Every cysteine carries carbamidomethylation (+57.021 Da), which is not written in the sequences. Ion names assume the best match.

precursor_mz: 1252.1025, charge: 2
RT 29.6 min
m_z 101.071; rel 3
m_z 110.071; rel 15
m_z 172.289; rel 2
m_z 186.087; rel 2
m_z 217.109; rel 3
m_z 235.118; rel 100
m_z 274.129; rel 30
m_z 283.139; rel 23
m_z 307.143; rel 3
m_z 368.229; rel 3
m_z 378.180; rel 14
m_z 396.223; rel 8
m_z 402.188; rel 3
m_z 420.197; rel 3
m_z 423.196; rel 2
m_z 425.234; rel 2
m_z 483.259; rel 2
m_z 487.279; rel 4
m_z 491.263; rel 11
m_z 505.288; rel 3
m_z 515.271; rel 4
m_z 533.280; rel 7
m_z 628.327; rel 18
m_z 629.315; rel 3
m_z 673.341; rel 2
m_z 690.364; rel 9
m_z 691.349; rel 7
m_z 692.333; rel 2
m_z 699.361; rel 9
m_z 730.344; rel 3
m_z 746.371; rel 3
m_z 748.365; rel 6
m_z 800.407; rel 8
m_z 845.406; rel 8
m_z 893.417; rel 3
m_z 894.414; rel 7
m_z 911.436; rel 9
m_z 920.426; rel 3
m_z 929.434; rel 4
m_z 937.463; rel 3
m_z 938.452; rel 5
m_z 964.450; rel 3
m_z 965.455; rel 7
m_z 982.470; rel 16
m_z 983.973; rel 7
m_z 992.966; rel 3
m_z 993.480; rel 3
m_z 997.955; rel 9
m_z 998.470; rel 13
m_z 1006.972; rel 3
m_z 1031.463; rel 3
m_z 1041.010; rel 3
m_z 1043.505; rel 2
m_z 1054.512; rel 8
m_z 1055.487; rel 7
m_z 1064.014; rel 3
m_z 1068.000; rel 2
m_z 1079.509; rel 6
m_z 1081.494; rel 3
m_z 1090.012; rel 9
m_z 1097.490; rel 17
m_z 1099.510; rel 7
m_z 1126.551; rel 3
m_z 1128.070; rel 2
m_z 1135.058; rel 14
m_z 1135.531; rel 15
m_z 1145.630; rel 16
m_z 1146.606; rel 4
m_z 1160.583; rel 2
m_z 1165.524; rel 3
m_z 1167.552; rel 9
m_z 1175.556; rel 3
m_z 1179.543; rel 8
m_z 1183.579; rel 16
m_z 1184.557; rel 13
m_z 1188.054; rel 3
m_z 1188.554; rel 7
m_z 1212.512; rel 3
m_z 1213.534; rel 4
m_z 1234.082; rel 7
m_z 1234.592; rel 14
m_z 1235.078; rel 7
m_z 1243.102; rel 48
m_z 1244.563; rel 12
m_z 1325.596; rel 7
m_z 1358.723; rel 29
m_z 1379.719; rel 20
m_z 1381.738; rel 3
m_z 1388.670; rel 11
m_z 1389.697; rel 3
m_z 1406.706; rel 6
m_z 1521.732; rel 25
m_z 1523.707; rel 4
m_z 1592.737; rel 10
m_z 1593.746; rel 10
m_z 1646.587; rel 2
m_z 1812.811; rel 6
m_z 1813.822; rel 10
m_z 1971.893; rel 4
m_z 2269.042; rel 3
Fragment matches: 307.143 -> y2, 378.180 -> y3, 491.263 -> y4, 628.327 -> y5, 699.361 -> y6, 800.407 -> y7, 937.463 -> y8, 1097.490 -> y9, 1212.512 -> y10, 1325.596 -> y11, 1521.732 -> y13, 1592.737 -> y14, 2269.042 -> y21, 1135.058 -> y21(2+), 1183.579 -> y22(2+), 235.118 -> b2, 420.197 -> b4, 533.280 -> b5, 691.349 -> b7, 748.365 -> b8, 911.436 -> b9, 982.470 -> b10, 1079.509 -> b11, 1406.706 -> b14, 938.452 -> b18(2+), 1006.972 -> b19(2+), 920.426 -> y8-NH3, 1126.551 -> y21-NH3(2+), 217.109 -> b2-H2O, 274.129 -> b3-H2O, 402.188 -> b4-H2O, 515.271 -> b5-H2O, 673.341 -> b7-H2O, 893.417 -> b9-H2O, 894.414 -> b9-NH3, 964.450 -> b10-H2O, 965.455 -> b10-NH3, 1160.583 -> b12-H2O, 1388.670 -> b14-H2O, 1389.697 -> b14-NH3, 929.434 -> b18-H2O(2+), 997.955 -> b19-H2O(2+), 998.470 -> b19-NH3(2+), 1054.512 -> b20-H2O(2+), 1090.012 -> b21-H2O(2+), 505.288 -> a5, 1243.102 -> precursor-H2O(2+), 186.087 -> internal GQ, 283.139 -> internal PGQ, 396.223 -> internal PGQI, 101.071 -> imm Q, 110.071 -> imm H, 1593.746 -> y14+i
Putative IDs:
1. HPGQISAGYAPVLDCHTAHIACK: confident, 99%
Elemental formula: C108H167N33O32S2 | Precursor mass error: +0.3 ppm | Measured neutral mass: 2502.190 Da | Order taken from the database: G3-Q4, S6-A7, C22-K23

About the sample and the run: Sampled organism(s): Homo sapiens. Cells lysed in 8 M urea with iodoacetamide, sequential Lys-C/trypsin in-solution digestion, C18 Sep-Pak cleanup, 24 reversed-phase peptide fractions, LC-MS/MS on Q Exactive, Mascot search against Swiss-Prot. Sample conditions: run type: fraction series; strain: MHCC97H; material: cells; health: hepatocellular carcinoma; method: Q Exactive, data-dependent LC-MS/MS. Fragmentation: HCD.